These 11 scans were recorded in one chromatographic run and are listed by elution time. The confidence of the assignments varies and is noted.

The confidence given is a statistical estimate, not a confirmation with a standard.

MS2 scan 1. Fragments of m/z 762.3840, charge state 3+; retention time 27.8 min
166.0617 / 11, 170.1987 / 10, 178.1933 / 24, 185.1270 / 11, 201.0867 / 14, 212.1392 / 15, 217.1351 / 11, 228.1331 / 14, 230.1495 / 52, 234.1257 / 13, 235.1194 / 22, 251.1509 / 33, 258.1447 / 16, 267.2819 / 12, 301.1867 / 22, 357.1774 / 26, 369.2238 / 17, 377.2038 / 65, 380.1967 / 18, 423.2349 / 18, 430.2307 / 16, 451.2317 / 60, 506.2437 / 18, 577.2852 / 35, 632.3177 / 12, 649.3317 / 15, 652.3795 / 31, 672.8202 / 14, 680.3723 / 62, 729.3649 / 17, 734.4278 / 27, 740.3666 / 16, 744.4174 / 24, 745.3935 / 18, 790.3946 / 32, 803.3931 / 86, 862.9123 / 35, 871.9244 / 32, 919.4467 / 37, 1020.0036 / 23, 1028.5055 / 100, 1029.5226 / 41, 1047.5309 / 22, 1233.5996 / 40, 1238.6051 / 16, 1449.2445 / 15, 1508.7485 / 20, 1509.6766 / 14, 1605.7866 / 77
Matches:
#1 TKAEIHPFQGEKENVAETEK | 0.99
Molecular formula: C99H157N27O35
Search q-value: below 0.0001
Measured neutral mass: 2284.130 Da
Residues whose order the peaks leave open: T1-K2, F8-Q9, G10-E11, N14-V15, T18-K20
Peak assignments: 1028.5055 = y18++, 803.3931 = y14++, 1605.7866 = y14, 377.2038 = y3, 680.3723 = b6, 451.2317 = AEIH internal, 230.1495 = b2, 1029.5226 = y9-H2O, 1233.5996 = y11, 919.4467 = y8, 577.2852 = y5, 862.9123 = y15-H2O++, 251.1509 = IH internal, 871.9244 = y15++, 790.3946 = y7, 652.3795 = a6, 1020.0036 = y18-NH3++, 1047.5309 = y9, 235.1194 = HP internal, 301.1867 = b3, 1508.7485 = y13, 506.2437 = y4, 380.1967 = EIH internal, 258.1447 = y2-H2O, 1238.6051 = b11, 430.2307 = b4, 212.1392 = b2-H2O, 201.0867 = AE internal, 672.8202 = y12-NH3++

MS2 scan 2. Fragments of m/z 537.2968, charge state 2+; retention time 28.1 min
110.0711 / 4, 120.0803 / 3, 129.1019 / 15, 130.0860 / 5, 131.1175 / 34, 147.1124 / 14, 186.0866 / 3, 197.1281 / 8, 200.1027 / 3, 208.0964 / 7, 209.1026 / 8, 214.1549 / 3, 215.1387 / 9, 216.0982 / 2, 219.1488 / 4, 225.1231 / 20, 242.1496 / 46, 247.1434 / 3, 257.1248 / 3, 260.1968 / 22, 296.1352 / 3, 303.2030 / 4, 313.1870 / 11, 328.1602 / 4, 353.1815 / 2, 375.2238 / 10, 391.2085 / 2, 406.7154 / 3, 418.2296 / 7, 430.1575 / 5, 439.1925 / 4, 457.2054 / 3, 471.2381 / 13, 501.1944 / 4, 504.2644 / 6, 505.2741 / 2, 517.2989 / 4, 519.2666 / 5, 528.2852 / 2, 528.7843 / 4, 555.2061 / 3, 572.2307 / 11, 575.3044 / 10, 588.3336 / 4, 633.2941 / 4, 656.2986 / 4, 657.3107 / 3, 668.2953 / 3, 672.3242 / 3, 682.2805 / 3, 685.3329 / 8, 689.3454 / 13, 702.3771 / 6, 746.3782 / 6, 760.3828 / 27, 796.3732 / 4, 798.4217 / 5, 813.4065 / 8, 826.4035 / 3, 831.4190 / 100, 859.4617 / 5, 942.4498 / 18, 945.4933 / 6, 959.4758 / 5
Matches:
#1 KFIWTNHK | 0.90
Molecular formula: C52H76N14O11
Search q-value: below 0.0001
Measured neutral mass: 1072.579 Da
Residues whose order the peaks leave open: W4-H7
Peak assignments: 129.1019 = y1-H2O, 147.1124 = y1, 685.3329 = y5, 945.4933 = y7, 798.4217 = y6, 130.0860 = y1-NH3, 528.7843 = p-NH3++, 110.0711 = H immonium, 120.0803 = F immonium, 528.2852 = p-H2O++, 391.2085 = y6-NH3++
Probable co-eluting peptide: LQAANAEDIK/2 at m/z 536.78, with 242.1496 = b2, 260.1968 = y2, 313.1870 = b3, 375.2238 = y3, 504.2644 = y4, 575.3044 = y5, 689.3454 = y6, 760.3828 = y7, 831.4190 = y8, 959.4758 = y9

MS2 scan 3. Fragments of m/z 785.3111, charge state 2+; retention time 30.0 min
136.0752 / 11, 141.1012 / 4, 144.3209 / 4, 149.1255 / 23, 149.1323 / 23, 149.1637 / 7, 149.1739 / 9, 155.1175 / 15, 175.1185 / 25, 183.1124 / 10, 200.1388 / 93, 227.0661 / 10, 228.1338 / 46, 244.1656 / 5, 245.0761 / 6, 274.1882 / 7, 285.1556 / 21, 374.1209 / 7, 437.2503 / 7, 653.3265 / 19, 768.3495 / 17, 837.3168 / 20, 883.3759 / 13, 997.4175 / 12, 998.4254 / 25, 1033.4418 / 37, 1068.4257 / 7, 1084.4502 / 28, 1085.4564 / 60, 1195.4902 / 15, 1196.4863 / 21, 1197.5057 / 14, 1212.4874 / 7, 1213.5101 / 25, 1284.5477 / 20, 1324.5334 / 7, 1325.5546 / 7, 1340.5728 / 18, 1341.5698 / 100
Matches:
#1 EDEYPVGSEC(+57.02)C(+57.02)PK | 0.90
Molecular formula: C64H96N16O26S2
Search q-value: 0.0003
Measured neutral mass: 1568.608 Da
Residues whose order the peaks leave open: E1-D2, P5-V6, G7-C11, P12-K13
Peak assignments: 1033.4418 = y9, 1196.4863 = y10, 837.3168 = y7, 136.0752 = Y immonium, 227.0661 = b2-H2O, 374.1209 = b3, 1325.5546 = y11, 245.0761 = b2, 244.1656 = y2
Probable co-eluting peptide: NIGAQSNDDSEYVR/2 at m/z 784.35, with 175.1185 = y1, 228.1338 = b2, 274.1882 = y2, 285.1556 = b3, 437.2503 = y3, 653.3265 = y5, 768.3495 = y6, 883.3759 = y7, 997.4175 = y8, 1084.4502 = y9, 1340.5728 = y12

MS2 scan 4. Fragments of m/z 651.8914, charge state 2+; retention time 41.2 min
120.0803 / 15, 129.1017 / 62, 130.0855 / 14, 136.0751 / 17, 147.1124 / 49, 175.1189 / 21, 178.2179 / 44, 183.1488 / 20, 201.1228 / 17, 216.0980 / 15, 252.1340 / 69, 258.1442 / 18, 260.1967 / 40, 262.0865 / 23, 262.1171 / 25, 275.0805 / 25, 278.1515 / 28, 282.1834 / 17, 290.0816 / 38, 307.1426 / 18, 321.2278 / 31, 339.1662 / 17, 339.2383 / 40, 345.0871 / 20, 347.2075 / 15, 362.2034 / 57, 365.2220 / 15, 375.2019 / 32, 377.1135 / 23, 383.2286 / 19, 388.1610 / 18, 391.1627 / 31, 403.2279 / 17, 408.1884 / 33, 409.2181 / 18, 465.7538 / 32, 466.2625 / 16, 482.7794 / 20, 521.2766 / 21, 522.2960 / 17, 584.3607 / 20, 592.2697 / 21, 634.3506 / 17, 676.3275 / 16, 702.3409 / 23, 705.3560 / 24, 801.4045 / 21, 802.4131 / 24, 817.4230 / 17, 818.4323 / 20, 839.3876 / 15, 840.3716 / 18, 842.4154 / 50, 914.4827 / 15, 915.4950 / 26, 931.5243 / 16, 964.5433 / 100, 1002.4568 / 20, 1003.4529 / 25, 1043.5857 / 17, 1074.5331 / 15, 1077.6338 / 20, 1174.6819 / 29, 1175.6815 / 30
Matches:
#1 KPIPDEHLILK | 0.99
Molecular formula: C61H103N15O16
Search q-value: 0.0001
Measured neutral mass: 1301.768 Da
Residues whose order the peaks leave open: P4-H7
Peak assignments: 964.5433 = y8, 129.1017 = y1-H2O, 147.1124 = y1, 260.1967 = y2, 339.2383 = b3, 465.7538 = b8++, 321.2278 = b3-H2O, 1175.6815 = y10 isotope, 1174.6819 = y10, 705.3560 = PDEHLI internal, 592.2697 = PDEHL internal, 1077.6338 = y9, 482.7794 = y8++, 409.2181 = b7++, 1043.5857 = b9, 817.4230 = b7, 522.2960 = b9++, 130.0855 = y1-NH3

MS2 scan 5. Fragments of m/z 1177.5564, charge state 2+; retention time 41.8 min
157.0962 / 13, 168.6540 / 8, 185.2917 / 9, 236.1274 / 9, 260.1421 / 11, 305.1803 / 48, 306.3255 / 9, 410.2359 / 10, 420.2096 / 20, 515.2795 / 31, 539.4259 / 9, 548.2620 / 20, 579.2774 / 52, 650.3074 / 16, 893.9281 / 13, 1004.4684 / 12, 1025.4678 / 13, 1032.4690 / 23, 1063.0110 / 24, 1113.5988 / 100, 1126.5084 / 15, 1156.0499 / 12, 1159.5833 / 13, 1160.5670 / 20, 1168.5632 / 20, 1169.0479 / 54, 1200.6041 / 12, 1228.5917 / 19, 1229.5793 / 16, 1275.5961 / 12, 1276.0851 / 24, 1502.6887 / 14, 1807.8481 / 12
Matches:
#1 TEMKQEREPVGTC(+57.02)FLQDGTK | 0.90
Molecular formula: C98H160N28O35S2
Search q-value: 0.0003
Measured neutral mass: 2353.098 Da
Residues whose order the peaks leave open: T1-E8, P9-V10, G11-L15, G18-K20
Peak assignments: 1169.0479 = p-NH3++, 305.1803 = y3, 1032.4690 = b8, 420.2096 = y4, 1168.5632 = p-H2O++, 548.2620 = y5, 1228.5917 = b10, 1126.5084 = y10, 1025.4678 = b17++, 1200.6041 = a10

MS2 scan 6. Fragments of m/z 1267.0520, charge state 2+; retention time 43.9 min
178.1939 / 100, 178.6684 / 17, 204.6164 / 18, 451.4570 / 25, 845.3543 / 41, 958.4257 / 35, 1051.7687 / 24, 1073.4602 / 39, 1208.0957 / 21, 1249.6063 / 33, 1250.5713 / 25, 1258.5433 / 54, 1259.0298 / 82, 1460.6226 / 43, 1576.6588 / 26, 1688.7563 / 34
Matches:
#1 RGEQC(+57.02)VDIDEC(+57.02)TIPPYC(+57.02)HQR | 0.60
#2 none of these | 0.40
Measured neutral mass: 2532.089 Da
Peak assignments: 1258.5433 = p-NH3++, 1460.6226 = y11, 845.3543 = b7, 1073.4602 = b9, 958.4257 = b8, 1688.7563 = y13, 1576.6588 = b13

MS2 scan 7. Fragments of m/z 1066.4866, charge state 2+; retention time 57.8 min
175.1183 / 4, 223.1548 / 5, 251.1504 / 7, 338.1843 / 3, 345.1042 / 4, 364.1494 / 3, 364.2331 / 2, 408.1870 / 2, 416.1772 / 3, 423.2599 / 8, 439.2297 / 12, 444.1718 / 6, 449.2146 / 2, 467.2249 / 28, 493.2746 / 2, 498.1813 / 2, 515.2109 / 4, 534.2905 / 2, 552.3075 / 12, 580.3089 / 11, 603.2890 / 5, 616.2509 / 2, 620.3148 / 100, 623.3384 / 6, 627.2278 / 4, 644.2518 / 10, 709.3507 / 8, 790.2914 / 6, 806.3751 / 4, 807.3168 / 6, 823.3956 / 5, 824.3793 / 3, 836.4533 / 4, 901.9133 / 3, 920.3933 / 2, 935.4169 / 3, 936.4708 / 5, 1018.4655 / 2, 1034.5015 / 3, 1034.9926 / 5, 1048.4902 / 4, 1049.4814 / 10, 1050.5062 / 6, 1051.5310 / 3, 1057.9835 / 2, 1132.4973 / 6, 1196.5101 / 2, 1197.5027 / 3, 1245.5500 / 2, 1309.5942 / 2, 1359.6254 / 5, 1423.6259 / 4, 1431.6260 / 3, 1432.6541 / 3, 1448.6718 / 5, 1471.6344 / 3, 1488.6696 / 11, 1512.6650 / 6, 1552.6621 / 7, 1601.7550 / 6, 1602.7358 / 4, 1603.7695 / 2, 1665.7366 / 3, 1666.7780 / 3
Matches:
#1 SELHIENLNM(+15.99)EADPGQYR | 0.99
Molecular formula: C89H138N26O33S
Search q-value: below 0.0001
Measured neutral mass: 2130.959 Da
Residues whose order the peaks leave open: S1-L3, A12-D13, P14-Q16
Peak assignments: 620.3148 = y5, 467.2249 = b4, 439.2297 = a4, 580.3089 = b5, 1488.6696 = y13-CH4SO, 709.3507 = b6, 251.1504 = LH internal, 1552.6621 = y13, 1601.7550 = y14-CH4SO, 1050.5062 = b9, 1512.6650 = b13, 1132.4973 = y10-CH4SO, 1359.6254 = y12-CH4SO, 936.4708 = b8, 823.3956 = b7, 1448.6718 = b13-CH4SO, 603.2890 = y5-NH3, 223.1548 = LH-CO internal, 806.3751 = y7, 1602.7358 = b15-CH4SO, 175.1183 = y1, 1423.6259 = y12, 1665.7366 = y14, 901.9133 = y15++, 935.4169 = y8, 824.3793 = y14-H2O++, 338.1843 = y2, 493.2746 = ELHI internal, 1196.5101 = y10, 364.2331 = LHI internal, 449.2146 = b4-H2O, 1309.5942 = y11, 1057.9835 = p-NH3++

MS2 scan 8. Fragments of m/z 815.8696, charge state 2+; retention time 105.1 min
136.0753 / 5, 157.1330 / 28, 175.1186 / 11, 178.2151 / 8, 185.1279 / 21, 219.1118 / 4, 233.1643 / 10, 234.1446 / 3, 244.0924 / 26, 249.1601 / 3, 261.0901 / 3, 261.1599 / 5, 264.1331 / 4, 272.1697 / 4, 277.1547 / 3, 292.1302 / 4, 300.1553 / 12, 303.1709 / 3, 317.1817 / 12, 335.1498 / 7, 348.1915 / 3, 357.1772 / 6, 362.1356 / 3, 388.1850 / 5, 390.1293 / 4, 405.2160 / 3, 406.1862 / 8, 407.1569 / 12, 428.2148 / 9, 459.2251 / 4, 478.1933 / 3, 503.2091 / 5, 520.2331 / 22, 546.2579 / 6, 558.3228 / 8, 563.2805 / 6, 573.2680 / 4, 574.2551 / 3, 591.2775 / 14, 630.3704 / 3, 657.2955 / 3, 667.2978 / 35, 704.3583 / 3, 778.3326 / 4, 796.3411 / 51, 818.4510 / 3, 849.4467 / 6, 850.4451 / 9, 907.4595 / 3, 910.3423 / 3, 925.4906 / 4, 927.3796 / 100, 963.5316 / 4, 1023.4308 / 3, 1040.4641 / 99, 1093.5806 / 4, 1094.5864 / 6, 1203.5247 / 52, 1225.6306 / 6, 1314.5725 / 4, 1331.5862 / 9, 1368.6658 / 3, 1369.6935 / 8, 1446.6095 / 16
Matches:
#1 ALDQYLMEFNAC(+57.02)R | 0.99
Molecular formula: C70H107N19O22S2
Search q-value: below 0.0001
Measured neutral mass: 1629.725 Da
Residues whose order the peaks leave open: A1-L2
Peak assignments: 927.3796 = y7, 1040.4641 = y8, 1203.5247 = y9, 796.3411 = y6, 667.2978 = y5, 157.1330 = a2, 244.0924 = DQ internal, 520.2331 = y4, 185.1279 = b2, 1446.6095 = y11, 591.2775 = b5, 300.1553 = b3, 407.1569 = DQY internal, 175.1186 = y1, 1331.5862 = y10, 428.2148 = b4, 406.1862 = y3, 335.1498 = y2, 357.1772 = LDQ internal, 563.2805 = a5, 136.0753 = Y immonium, 264.1331 = QY-CO internal, 778.3326 = y6-H2O, 573.2680 = b5-H2O, 292.1302 = QY internal, 574.2551 = b5-NH3, 261.0901 = ME internal, 249.1601 = YL-CO internal, 277.1547 = YL internal, 657.2955 = y10-H2O++, 1023.4308 = y8-NH3, 704.3583 = b6, 405.2160 = QYL internal

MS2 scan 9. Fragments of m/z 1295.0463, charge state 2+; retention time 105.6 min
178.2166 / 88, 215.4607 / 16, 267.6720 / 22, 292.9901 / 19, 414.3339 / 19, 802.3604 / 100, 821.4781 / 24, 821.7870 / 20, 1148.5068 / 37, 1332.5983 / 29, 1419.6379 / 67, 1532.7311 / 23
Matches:
#1 C(+57.02)DNNQYFDISALSC(+57.02)VPC(+57.02)GANQR | 0.60
#2 none of these | 0.40
Measured neutral mass: 2588.078 Da
Peak assignments: 802.3604 = y7, 1419.6379 = y13, 1148.5068 = y10, 1332.5983 = y12, 1532.7311 = y14

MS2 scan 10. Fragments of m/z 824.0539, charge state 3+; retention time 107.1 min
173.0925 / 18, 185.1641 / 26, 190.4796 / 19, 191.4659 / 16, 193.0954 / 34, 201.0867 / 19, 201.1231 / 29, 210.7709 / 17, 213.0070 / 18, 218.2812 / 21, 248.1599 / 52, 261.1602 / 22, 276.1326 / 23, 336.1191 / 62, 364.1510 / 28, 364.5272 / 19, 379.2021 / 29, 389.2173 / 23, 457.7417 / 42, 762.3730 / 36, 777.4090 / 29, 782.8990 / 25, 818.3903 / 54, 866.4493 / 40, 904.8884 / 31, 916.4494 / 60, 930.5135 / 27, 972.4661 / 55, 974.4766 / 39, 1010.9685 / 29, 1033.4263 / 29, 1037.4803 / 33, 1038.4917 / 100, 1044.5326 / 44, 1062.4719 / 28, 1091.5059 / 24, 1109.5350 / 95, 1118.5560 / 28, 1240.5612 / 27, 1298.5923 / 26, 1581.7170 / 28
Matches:
#1 EAYFQHMSGLSTGFHDVLAMTK | 0.90
Molecular formula: C110H164N28O33S2
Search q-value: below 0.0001
Measured neutral mass: 2469.140 Da
Residues whose order the peaks leave open: E1-A2, F4-Q5, H6-T12, G13-F14, V17-L18, T21-K22
Peak assignments: 916.4494 = y17++, 818.3903 = p-NH3+++, 248.1599 = y2, 1044.5326 = y9-NH3, 457.7417 = y8++, 1037.4803 = b19-H2O++, 904.8884 = b16++, 777.4090 = y7, 1033.4263 = b9-H2O, 379.2021 = y3, 1010.9685 = b18++, 1118.5560 = y10, 364.1510 = b3, 389.2173 = y7++, 201.0867 = b2, 173.0925 = a2

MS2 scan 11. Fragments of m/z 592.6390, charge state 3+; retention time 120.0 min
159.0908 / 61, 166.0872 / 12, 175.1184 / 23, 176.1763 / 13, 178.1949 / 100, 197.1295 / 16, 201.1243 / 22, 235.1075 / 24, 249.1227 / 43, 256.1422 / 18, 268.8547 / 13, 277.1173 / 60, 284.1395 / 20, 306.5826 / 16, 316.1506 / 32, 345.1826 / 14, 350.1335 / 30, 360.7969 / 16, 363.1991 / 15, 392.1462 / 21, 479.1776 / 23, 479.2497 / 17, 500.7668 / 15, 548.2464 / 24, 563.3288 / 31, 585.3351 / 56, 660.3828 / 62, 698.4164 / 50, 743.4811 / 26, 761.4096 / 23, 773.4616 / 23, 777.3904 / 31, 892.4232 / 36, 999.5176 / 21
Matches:
#1 RLSVEIWDWDLTSR | 0.90
Molecular formula: C80H122N22O24
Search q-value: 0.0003
Measured neutral mass: 1774.895 Da
Residues whose order the peaks leave open: R1-E5, W9-L11, T12-S13
Peak assignments: 159.0908 = W immonium, 585.3351 = b5, 698.4164 = b6, 892.4232 = y7, 316.1506 = SVE internal, 777.3904 = y6, 175.1184 = y1, 999.5176 = b8, 363.1991 = y3, 345.1826 = y3-H2O

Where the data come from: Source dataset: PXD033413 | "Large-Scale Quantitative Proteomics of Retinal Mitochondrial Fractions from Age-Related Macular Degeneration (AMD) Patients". Material from Homo sapiens was analysed. Recorded for this sample: material: retinal pigment epithelium, organelle-enriched fraction; clinical group: early AMD (Minnesota Grading System stage 2). The protease here was trypsin. The measurements were made on Orbitrap Fusion Lumos.